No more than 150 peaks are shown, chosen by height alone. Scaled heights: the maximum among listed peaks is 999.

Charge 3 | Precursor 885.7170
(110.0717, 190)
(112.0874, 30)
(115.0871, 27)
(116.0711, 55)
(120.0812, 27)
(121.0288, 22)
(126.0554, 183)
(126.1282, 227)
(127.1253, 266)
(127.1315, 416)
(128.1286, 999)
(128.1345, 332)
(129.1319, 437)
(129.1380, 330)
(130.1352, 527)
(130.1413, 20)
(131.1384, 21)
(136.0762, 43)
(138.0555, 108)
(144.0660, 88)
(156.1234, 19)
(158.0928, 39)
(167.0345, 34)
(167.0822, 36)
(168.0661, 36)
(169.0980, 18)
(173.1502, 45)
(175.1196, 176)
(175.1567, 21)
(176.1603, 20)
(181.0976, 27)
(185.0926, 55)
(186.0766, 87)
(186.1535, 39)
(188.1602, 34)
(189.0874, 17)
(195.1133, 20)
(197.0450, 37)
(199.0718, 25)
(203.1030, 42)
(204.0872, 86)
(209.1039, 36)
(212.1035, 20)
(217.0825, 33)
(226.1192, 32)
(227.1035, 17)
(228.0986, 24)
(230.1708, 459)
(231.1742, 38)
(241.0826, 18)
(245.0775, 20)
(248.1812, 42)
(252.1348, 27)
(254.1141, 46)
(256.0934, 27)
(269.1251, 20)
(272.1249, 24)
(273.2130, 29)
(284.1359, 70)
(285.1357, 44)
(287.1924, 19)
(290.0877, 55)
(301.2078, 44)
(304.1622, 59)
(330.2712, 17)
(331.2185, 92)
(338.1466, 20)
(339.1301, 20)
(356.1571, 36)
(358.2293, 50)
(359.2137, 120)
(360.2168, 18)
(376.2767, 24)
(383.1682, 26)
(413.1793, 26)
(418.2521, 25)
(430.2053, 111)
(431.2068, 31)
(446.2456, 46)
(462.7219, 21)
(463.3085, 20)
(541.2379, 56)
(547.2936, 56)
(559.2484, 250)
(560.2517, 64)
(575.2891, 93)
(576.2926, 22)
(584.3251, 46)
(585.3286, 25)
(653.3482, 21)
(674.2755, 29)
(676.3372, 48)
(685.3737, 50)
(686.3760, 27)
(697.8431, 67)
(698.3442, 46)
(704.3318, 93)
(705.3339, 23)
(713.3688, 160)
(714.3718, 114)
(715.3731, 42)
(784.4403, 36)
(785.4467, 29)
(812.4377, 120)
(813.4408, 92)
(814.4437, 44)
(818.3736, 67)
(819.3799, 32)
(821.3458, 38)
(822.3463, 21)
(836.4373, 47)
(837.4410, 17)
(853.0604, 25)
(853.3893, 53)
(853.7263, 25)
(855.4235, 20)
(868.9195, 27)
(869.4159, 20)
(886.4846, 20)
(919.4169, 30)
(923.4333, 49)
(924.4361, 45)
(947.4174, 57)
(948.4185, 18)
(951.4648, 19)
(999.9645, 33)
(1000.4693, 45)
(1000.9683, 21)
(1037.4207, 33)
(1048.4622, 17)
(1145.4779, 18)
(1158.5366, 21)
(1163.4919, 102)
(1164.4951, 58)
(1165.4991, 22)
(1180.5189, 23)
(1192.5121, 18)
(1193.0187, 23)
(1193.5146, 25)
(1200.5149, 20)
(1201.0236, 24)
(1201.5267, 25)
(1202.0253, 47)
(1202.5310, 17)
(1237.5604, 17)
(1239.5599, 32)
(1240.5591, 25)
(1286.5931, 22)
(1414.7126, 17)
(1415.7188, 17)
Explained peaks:
mz,ion
175.1196,y1
304.1622,y2
359.2137,b1
446.2456,b2
575.2891,b3
704.3318,b4
818.3736,b5
947.4174,b6
1048.4622,b7
1163.4919,b8
868.9195,b11^2
999.9645,b13^2
158.0928,y1-NH3
430.2053,y4-H3PO4
559.2484,y5-H3PO4
674.2755,y6-H3PO4
821.3458,y7-H3PO4
1037.4207,y9-H3PO4
697.8431,y10-H3PO4^2
1145.4779,b8-H2O
331.2185,a1
418.2521,a2
547.2936,a3
676.3372,a4
919.4169,a6
853.0604,parent-H3PO4^3
112.0874,R-NH3 immonium
120.0812,F immonium
230.1708,cleaved tag
126.1282,reporter ion
127.1253,reporter ion
127.1315,reporter ion
128.1286,reporter ion
128.1345,reporter ion
129.1319,reporter ion
129.1380,reporter ion
130.1352,reporter ion
130.1413,reporter ion
131.1384,reporter ion
231.1742,cleaved tag 13C
360.2168,b1 13C
431.2068,y4-H3PO4 13C
560.2517,y5-H3PO4 13C
576.2926,b3 13C
698.3442,y10-H3PO4^2 13C
705.3339,b4 13C
819.3799,b5 13C
822.3463,y7-H3PO4 13C
853.3893,parent-H3PO4^3 13C
853.7263,parent-H3PO4^3 13C2
869.4159,b11^2 13C
948.4185,b6 13C
1000.4693,b13^2 13C
1000.9683,b13^2 13C2
1164.4951,b8 13C
1165.4991,b8 13C2
Likeliest peptide: (tmt)-ESEENETDK(tmt)SEFDEGS(ph)ER - almost certain, 99%
PTMs: a TMT 6/10/11-plex tag on the N-terminus, a TMT 6/10/11-plex tag on K9 and phosphorylation on S16 | Elemental formula: C99[13C]8H166N25[15N]2O49P | Error: +0.7 ppm | Intensity explained: 63% | Bond coverage: 12 of 17 | Protein match: 17S U2 SnRNP complex component HTATSF1 (Htatsf1, Q8BGC0) | Residues: 589-606 | Species: Mus musculus | Residues the ladder does not order: K9-E11, F12-D13, E14-S16

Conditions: Sampled organism(s): Mus musculus. Islet proteins digested, TMT labeled, sequential TiO2 enrichment of phosphopeptides and formerly sialylated N-linked glycopeptides; LC-MS/MS on Orbitrap Fusion Lumos and Q Exactive HF. Sample details: strain: C57BL/6J; material: pancreatic islets.